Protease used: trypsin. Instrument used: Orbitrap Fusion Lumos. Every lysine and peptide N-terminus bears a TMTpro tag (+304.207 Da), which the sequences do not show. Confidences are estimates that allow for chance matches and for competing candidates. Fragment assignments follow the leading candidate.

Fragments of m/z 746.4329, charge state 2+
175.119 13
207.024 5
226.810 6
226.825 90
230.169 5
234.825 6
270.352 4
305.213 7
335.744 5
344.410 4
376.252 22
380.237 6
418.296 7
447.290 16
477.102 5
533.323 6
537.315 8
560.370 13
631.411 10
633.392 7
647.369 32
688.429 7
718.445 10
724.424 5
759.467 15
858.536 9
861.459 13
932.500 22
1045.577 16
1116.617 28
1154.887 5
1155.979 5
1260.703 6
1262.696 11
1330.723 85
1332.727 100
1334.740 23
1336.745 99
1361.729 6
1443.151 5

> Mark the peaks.
175.119: y(1) | 861.459: y(8) | 932.500: y(9) | 1045.577: y(10) | 1116.617: y(11) | 376.252: b(1) | 447.290: b(2) | 560.370: b(3) | 631.411: b(4) | 688.429: b(5) | 759.467: b(6) | 858.536: b(7) | 305.213: intact tag

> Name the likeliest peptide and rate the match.
AALAGAVNTLMR (confident)

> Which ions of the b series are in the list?
b1, b2, b3, b4, b5, b6 and b7.

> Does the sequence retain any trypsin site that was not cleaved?
Zero missed sites.

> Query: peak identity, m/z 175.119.
m/z 175.119 is assigned as y(1), that is, the last residue (R), charge 1+.

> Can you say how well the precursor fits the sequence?
The mass error is -3.4 ppm, as the calculated m/z is 746.4355.